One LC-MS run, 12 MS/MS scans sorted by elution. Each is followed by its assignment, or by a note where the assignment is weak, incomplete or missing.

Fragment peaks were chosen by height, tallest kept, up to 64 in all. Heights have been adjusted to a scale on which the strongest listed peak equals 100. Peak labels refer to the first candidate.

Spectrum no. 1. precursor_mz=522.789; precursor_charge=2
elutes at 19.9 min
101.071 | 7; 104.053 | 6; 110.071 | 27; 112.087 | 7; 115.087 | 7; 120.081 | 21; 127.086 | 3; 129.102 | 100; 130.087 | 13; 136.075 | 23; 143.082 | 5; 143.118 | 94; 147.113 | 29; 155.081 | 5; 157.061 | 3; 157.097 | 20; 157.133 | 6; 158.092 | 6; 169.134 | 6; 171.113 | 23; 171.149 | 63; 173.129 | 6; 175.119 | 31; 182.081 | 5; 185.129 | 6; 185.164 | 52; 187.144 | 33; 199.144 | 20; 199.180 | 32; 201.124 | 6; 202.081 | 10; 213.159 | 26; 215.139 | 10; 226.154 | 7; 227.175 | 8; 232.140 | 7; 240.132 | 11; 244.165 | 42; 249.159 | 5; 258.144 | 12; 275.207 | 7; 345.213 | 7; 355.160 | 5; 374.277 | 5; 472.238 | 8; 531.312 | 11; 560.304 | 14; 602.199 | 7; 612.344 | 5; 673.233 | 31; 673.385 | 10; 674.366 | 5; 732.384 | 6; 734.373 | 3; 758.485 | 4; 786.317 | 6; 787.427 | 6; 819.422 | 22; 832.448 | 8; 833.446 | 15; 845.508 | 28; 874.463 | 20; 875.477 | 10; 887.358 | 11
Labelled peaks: 147.11 y1+ +K; 244.17 y2+ +P; 345.21 y3+ +T; 560.30 y5+ +NT; 673.39 y6+ +L; 787.43 y7+ +N; 874.46 y8+ +S; 171.11 b2+ +GL; 258.14 b3+ +S; 129.10 y1-H2O+; 130.09 y1-NH3+; 226.15 y2-H2O+; 240.13 b3-H2O+; 355.16 b4-NH3+; 143.12 a2+
Best candidate: GLSNLNTTPK - 0.95
Modifications: none

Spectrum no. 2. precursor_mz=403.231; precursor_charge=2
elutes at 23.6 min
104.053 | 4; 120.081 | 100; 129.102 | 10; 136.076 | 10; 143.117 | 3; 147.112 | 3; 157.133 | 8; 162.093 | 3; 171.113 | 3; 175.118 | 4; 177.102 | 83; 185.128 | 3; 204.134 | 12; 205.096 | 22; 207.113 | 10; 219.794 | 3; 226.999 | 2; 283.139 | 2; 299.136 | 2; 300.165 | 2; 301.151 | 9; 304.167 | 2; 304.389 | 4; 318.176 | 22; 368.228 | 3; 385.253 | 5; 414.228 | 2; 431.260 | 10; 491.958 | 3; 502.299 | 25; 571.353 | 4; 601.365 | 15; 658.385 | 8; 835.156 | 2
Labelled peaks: 147.11 y1+ +K; 204.13 y2+ +G; 318.18 y3+ +N; 431.26 y4+ +I; 502.30 y5+ +A; 601.37 y6+ +V; 205.10 b2+ +GF; 304.17 b3+ +V; 129.10 y1-H2O+; 300.17 y3-H2O+; 301.15 y3-NH3+; 414.23 y4-NH3+; 177.10 a2+; 143.12 int(VA-CO); 157.13 int(AI-CO); 171.11 int(VA); 185.13 int(AI); 120.08 immonium F
Best candidate: GFVAINGK - 0.95
Modifications: none

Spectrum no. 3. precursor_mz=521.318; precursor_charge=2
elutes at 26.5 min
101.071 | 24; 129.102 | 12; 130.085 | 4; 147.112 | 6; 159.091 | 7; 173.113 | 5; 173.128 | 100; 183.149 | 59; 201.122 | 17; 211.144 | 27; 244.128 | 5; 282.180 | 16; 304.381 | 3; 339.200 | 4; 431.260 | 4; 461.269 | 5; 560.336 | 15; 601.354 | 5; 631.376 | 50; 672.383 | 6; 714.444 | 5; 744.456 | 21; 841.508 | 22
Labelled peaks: 147.11 y1+ +K; 461.27 y5+; 560.34 y6+ +V; 631.38 y7+ +A; 744.46 y8+ +L; 841.51 y9+ +P; 201.12 b2+ +TV; 129.10 y1-H2O+; 130.09 y1-NH3+; 173.13 a2+; 183.15 int(PL-CO); 211.14 int(PL); 282.18 int(PLA)
Best candidate: TVPLAVGGTVK - 0.98
Modifications: none | Protein: Uncharacterized protein (PCOR1329_LOCUS70202, A0ABN9WSI0)

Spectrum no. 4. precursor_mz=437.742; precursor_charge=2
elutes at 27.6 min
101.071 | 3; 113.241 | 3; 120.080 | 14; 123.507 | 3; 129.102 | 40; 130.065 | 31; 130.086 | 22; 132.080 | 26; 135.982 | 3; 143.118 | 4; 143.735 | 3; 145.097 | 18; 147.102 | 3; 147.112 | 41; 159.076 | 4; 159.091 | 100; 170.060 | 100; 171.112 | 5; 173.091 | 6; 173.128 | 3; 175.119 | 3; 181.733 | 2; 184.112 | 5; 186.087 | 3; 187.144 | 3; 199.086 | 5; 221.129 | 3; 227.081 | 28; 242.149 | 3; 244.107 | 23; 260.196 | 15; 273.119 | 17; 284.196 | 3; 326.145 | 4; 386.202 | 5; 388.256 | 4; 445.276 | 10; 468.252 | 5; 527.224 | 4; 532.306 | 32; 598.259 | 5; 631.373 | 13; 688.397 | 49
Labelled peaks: 147.11 y1+ +K; 260.20 y2+ +L; 388.26 y4+ +GA; 445.28 y5+ +G; 532.31 y6+ +S; 631.37 y7+ +V; 688.40 y8+ +G; 244.11 b2+ +WG; 129.10 y1-H2O+; 130.09 y1-NH3+; 186.09 int(GGA); 242.15 int(GAL); 273.12 int(SGGA); 159.09 immonium W
Best candidate: WGVSGGALK - 0.99
Modifications: none | Protein: Uncharacterized protein (PCOR1329_LOCUS30257, A0ABN9SKD0)

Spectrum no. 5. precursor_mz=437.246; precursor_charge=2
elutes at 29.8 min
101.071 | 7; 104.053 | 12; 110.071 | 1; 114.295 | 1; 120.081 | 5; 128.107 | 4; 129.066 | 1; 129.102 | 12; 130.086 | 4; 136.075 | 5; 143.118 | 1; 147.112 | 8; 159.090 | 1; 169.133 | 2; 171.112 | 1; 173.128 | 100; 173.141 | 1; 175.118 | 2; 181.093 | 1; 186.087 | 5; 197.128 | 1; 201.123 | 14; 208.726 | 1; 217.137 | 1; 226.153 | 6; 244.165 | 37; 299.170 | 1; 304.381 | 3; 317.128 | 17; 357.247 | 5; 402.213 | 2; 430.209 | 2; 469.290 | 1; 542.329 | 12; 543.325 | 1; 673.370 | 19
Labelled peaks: 147.11 y1+ +K; 244.17 y2+ +P; 357.25 y3+ +L; 542.33 y5+ +GQ; 673.37 y6+ +M; 201.12 b2+ +SL; 129.10 y1-H2O+; 130.09 y1-NH3+; 226.15 y2-H2O+; 173.13 a2+; 186.09 int(GQ); 299.17 int(GQL); 317.13 int(MGQ); 430.21 int(LMGQ); 101.07 immonium Q; 104.05 immonium M
Best candidate: SLMGQLPK - 0.85
Modifications: none

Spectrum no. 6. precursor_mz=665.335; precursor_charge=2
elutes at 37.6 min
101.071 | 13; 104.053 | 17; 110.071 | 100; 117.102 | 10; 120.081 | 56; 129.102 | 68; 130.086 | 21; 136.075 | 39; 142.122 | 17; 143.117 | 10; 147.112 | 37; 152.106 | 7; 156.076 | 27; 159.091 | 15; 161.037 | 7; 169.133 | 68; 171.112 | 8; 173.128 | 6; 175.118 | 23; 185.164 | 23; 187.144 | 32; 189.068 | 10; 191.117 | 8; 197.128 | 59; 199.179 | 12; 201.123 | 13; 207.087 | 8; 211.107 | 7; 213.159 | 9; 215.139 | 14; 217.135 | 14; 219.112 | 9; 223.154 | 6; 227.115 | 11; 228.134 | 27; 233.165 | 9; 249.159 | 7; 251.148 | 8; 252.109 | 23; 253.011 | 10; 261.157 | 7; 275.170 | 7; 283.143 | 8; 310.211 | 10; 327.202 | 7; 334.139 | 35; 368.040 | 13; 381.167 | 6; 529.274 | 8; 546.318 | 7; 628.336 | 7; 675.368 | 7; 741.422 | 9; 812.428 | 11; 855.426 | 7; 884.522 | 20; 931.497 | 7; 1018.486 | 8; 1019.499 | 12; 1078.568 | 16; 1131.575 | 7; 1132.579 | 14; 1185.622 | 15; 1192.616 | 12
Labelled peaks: 147.11 y1+ +K; 529.27 y5+; 628.34 y6+ +V; 741.42 y7+ +L; 189.07 b2+ +MG; 129.10 y1-H2O+; 130.09 y1-NH3+; 104.05 immonium M; 110.07 immonium H; 159.09 immonium W
Best candidate: MGVDWLVASSHK - 0.70

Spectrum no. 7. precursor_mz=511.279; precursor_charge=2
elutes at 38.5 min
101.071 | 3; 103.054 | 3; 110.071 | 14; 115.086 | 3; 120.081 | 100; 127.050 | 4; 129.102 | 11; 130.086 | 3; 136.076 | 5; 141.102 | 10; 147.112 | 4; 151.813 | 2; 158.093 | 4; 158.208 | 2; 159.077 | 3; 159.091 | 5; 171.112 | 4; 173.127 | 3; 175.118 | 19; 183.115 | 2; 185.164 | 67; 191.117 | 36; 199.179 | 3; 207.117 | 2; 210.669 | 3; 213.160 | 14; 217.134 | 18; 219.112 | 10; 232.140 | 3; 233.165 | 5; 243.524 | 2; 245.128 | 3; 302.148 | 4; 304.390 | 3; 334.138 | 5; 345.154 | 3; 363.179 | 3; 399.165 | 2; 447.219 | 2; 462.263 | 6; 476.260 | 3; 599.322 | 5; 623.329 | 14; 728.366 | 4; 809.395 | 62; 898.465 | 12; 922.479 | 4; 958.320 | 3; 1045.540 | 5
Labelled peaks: 175.12 y1+ +R; 232.14 y2+ +G; 363.18 y3+ +M; 476.26 y4+ +I; 623.33 y5+ +F; 809.40 y7+ +GE; 922.48 y8+ +I; 213.16 b2+ +VI; 158.09 y1-NH3+; 185.16 a2+; 171.11 int(IG); 334.14 int(GEF); 447.22 int(IGEF); 120.08 immonium F
Best candidate: VIGEFIMGR - 0.98
Modifications: none | Protein: Uncharacterized protein (PCOR1329_LOCUS43940, A0ABN9TZZ2)

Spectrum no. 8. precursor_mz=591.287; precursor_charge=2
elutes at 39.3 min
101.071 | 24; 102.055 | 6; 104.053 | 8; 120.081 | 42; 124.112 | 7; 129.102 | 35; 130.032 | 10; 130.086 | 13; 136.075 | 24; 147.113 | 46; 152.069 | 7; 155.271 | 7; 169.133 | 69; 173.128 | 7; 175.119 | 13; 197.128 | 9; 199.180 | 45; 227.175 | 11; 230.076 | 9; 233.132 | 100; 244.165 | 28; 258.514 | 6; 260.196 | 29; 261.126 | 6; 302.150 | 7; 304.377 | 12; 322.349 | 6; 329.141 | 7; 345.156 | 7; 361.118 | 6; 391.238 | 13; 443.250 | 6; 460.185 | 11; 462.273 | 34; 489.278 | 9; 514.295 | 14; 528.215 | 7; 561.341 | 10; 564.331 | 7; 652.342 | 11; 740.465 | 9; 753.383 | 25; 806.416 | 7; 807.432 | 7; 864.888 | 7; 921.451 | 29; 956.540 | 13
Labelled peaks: none
Best candidate: no reliable match

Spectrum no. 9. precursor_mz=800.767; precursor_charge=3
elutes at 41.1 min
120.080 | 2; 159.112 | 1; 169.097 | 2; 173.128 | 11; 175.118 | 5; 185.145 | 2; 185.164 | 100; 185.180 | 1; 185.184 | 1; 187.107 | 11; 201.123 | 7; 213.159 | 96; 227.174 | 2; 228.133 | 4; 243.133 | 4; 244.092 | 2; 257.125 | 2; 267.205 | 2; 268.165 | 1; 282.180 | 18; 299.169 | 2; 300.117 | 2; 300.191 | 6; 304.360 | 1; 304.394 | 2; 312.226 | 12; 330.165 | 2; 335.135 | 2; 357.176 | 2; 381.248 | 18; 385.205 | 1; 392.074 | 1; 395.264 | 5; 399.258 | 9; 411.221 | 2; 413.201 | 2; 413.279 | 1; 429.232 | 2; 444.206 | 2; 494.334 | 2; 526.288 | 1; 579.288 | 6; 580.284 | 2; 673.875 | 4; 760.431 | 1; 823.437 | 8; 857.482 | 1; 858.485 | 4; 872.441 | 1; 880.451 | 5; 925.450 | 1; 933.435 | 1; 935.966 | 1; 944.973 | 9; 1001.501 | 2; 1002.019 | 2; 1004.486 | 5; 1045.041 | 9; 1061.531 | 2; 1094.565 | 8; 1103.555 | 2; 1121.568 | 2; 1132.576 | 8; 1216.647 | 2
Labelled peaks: 175.12 y1+ +R; 579.29 y5+; 673.88 y12++; 823.44 y15++ +PSD; 880.45 y16++ +N; 944.97 y17++ +E; 1001.50 y18++ +I; 1045.04 y19++ +S; 1094.57 y20++ +V; 213.16 b2+ +VI; 312.23 b3+ +V; 399.26 b4+ +S; 933.44 y8-NH3+; 1004.49 y9-NH3+; 1103.56 y10-NH3+; 1216.65 y11-NH3+; 935.97 y17-H2O++; 381.25 b4-H2O+; 494.33 b5-H2O+; 185.16 a2+; 159.11 int(VS-CO); 169.10 int(VS-H2O); 173.13 int(SI-CO); 187.11 int(VS); 201.12 int(SI); 227.17 int(II); 243.13 int(IE); 244.09 int(EN); 282.18 int(IVS-H2O); 300.12 int(PSD); 300.19 int(IVS); 330.17 int(SIE); 357.18 int(IEN); 413.20 int(PSDI); 429.23 int(VSIE); 444.21 int(SIEN); 526.29 int(PSDII)
Best candidate: VIVSIENPSDIIVASQRPYGSR - 0.90
Modifications: none | Protein: 40S ribosomal protein SA (PCOR1329_LOCUS70268, A0ABN9WW93)

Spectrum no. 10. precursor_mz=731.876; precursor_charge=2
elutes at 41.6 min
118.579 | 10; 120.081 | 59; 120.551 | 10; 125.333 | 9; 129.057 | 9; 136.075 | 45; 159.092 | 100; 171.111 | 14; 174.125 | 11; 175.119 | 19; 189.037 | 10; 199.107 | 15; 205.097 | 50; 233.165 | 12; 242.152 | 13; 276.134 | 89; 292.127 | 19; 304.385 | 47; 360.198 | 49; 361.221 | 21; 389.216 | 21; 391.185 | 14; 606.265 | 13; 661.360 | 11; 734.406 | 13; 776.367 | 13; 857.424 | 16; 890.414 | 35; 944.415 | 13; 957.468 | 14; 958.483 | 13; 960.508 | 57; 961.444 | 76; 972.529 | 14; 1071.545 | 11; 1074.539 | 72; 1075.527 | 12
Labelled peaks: 175.12 y1+ +R; 360.20 y4+ +AGG; 606.27 y6+ +MD; 776.37 y8+ +GI; 890.41 y9+ +N; 961.44 y10+ +A; 1074.54 y11+ +L; 205.10 b2+ +FG; 276.13 b3+ +A; 389.22 b4+ +I; 944.42 y10-NH3+; 361.22 a4+; 171.11 int(GI); 120.08 immonium F
Best candidate: FGAILANGIMDAGGR - 0.99
Modifications: none

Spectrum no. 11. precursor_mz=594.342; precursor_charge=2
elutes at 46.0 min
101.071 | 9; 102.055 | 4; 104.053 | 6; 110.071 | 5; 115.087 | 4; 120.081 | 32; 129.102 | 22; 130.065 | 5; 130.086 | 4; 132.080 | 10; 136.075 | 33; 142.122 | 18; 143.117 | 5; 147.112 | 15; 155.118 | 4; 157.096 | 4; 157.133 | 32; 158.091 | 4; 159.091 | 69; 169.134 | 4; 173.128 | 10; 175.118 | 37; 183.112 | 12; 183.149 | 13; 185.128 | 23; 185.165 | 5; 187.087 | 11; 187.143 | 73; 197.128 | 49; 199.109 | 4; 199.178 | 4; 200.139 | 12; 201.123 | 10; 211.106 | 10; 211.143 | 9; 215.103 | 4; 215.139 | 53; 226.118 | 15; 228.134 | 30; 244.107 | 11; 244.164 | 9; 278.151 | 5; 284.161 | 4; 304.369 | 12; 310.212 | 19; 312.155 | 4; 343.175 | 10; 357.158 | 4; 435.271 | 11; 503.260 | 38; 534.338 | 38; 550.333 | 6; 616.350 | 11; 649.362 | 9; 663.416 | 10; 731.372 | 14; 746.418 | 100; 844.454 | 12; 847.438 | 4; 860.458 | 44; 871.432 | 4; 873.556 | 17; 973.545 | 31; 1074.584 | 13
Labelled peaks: 175.12 y1+ +R; 435.27 y3+ +FL; 534.34 y4+ +V; 649.36 y5+ +D; 746.42 y6+ +P; 860.46 y7+ +N; 973.55 y8+ +L; 1074.58 y9+ +T; 215.14 b2+ +IT; 158.09 y1-NH3+; 197.13 b2-H2O+; 310.21 b3-H2O+; 187.14 a2+; 200.14 int(LN-CO); 215.10 int(DV); 228.13 int(LN); 312.16 int(PDV); 120.08 immonium F
Best candidate: ITLNPDVFLR - 0.99
Modifications: none | Protein: WWE domain-containing protein (PCOR1329_LOCUS60135, A0ABN9VQ38)

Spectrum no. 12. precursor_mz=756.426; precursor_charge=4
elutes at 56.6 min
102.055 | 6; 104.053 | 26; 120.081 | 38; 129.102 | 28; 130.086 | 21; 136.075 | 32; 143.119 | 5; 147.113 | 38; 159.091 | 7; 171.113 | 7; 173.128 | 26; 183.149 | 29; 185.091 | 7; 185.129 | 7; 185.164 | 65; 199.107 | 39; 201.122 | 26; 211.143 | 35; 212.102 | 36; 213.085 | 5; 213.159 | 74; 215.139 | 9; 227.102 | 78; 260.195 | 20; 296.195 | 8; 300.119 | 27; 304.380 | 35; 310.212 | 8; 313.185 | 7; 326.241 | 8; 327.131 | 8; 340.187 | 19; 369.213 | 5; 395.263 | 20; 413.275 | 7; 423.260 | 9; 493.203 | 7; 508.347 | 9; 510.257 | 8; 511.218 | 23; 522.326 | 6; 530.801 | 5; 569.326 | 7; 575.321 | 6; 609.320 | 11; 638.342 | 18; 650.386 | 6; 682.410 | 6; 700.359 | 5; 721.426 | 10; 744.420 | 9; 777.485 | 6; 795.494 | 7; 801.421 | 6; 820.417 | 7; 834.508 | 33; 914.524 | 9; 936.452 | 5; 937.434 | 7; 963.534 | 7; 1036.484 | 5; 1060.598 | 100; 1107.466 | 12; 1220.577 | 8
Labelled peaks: none
Best candidate: no peptide assigned

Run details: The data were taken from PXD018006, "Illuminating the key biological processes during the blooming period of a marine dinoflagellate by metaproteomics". The sample material stems from Prorocentrum donghaiense. The sample: material: cells (field phytoplankton); setting: coastal sea, dinoflagellate bloom area; extract: tryptic peptides, high-pH reversed-phase fraction. enzyme=trypsin. Instrument: Q Exactive HF (fragmentation by HCD).